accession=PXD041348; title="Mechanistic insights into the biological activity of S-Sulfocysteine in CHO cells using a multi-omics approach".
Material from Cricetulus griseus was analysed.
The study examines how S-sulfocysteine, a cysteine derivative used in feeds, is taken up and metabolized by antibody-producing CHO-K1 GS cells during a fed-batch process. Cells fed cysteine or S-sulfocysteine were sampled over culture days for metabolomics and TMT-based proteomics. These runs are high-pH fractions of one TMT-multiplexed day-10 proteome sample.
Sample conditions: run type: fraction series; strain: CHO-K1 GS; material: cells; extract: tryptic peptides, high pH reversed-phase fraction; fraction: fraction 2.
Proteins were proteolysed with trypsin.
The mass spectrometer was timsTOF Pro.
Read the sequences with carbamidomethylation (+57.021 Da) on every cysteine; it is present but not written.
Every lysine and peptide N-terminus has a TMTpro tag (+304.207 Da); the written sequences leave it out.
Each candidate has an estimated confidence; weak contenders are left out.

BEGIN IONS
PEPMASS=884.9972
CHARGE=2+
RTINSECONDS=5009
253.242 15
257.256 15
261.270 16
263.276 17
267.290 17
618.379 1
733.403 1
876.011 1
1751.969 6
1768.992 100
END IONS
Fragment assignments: [(618.379, "b3"), (733.403, "b4"), (876.011, "p-H2O(2+)"), (1768.992, "p")]
Match: ELADENQTLK - toss-up, 60%
Precursor neutral mass: 1767.980 Da